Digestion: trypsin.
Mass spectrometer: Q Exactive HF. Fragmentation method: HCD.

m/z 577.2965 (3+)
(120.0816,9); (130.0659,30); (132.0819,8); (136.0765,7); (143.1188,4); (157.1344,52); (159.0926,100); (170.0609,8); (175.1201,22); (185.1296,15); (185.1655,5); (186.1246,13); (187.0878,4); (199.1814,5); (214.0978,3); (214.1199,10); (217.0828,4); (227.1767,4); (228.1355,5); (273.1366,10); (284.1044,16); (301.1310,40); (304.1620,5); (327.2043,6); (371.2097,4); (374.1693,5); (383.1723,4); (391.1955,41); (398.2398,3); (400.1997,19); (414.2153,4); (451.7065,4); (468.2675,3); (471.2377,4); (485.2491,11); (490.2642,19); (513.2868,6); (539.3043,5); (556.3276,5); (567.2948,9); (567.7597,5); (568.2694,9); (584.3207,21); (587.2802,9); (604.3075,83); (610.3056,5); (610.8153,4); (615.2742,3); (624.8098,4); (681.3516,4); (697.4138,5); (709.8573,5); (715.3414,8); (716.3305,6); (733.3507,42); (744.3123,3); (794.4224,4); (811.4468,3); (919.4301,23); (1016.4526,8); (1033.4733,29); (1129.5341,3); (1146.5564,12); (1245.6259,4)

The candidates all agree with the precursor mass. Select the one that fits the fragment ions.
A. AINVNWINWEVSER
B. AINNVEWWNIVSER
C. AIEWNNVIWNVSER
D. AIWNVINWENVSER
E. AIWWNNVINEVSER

D. Count the b and y ions that match: 8 for A, 5 for B, 6 for C, 15 for D and 7 for E.

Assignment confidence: 99%
What each peak is: 157.1344 (a2); 159.0926 (Imm-W); 175.1201 (y1); 185.1296 (b2); 186.1246 (int NV-CO); 214.1199 (int NV); 217.0828 (int SE); 228.1355 (int IN); 273.1366 (int WN-CO); 301.1310 (int WN); 304.1620 (y2); 327.2043 (int NVI); 371.2097 (b3); 374.1693 (y3-NH3); 391.1955 (y3); 400.1997 (int WNV); 414.2153 (int IWN); 451.7065 (y7-NH3(2+)); 485.2491 (b4); 490.2642 (y4); 513.2868 (int IWNV); 556.3276 (a5); 567.2948 (b5-NH3); 584.3207 (b5); 587.2802 (y5-NH3); 604.3075 (y5); 715.3414 (y6-H2O); 716.3305 (y6-NH3); 733.3507 (y6); 794.4224 (b7-NH3); 811.4468 (b7); 919.4301 (y7); 1016.4526 (y8-NH3); 1033.4733 (y8); 1129.5341 (y9-NH3); 1146.5564 (y9); 1245.6259 (y10)